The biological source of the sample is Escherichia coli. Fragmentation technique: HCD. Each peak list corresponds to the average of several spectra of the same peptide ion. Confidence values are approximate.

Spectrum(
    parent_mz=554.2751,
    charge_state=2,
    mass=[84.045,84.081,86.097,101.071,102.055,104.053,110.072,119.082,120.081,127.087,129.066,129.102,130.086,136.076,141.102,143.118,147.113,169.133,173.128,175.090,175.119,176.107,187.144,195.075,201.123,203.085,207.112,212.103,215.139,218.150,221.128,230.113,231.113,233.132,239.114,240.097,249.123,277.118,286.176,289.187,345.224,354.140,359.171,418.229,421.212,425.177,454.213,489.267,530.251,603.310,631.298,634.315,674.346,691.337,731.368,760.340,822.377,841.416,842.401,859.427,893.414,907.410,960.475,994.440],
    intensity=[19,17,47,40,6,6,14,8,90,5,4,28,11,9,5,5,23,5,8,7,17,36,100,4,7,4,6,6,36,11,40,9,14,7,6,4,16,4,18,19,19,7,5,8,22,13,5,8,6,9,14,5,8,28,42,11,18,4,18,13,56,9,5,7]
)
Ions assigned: 147.113 [y1 +K]; 218.150 [y2 +A]; 289.187 [y3 +A]; 418.229 [y4 +E]; 489.267 [y5 +A]; 603.310 [y6 +N]; 674.346 [y7 +A]; 731.368 [y8 +G]; 859.427 [y9 +Q]; 960.475 [y10 +T]; 249.123 [b2 +FT]; 129.102 [y1-H2O]; 130.086 [y1-NH3]; 201.123 [y2-NH3]; 841.416 [y9-H2O]; 842.401 [y9-NH3]; 421.212 [y9-H2O(2+)]; 231.113 [b2-H2O]; 359.171 [b3-H2O]; 221.128 [a2]; 84.045 [Imm-E-H2O]; 84.081 [Imm-K-NH3]; 101.071 [Imm-Q]; 102.055 [Imm-E]; 120.081 [Imm-F]
Matches:
1. FTQGANAEAAK (secure)
Modified residues: none | Molecular formula: C47H74N14O17 | Intensity explained: 46% | Source protein: Large ribosomal subunit protein uL1 (rplA, P0A7L0) | Location: 78-88 | Species: Escherichia coli